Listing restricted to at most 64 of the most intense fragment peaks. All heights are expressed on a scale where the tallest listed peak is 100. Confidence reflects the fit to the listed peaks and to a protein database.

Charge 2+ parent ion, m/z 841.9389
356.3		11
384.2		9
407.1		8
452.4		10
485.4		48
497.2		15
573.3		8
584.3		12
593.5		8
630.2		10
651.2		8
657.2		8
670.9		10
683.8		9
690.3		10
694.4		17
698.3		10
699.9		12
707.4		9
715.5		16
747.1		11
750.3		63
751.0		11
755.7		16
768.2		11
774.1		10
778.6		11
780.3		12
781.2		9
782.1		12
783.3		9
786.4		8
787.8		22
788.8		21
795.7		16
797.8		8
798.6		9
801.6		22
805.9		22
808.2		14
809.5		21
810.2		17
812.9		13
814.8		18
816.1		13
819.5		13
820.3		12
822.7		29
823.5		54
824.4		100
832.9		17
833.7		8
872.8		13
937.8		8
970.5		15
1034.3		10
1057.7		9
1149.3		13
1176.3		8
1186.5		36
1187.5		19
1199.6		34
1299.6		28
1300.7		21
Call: VGNIIDTM(diox)ITDAFLK
Match probability: 40%
Observed mass: 1681.863 Da
Peak annotations: 407.1 -> y3, 694.4 -> y6, 970.5 -> y8, 1186.5 -> y10, 1299.6 -> y11, 384.2 -> b4, 497.2 -> b5, 356.3 -> a4, 584.3 -> a6, 832.9 -> precursor-H2O²⁺, 1187.5 -> y10 M+1, 1300.7 -> y11 M+1

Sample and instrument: Sample details: organism: Homo sapiens; material: carotid artery tissue extracellular vesicles. The sample was digested using trypsin. Tandem mass spectra were obtained on Orbitrap Fusion Lumos by means of CID fragmentation. Fragment tolerance: 0.5 m/z.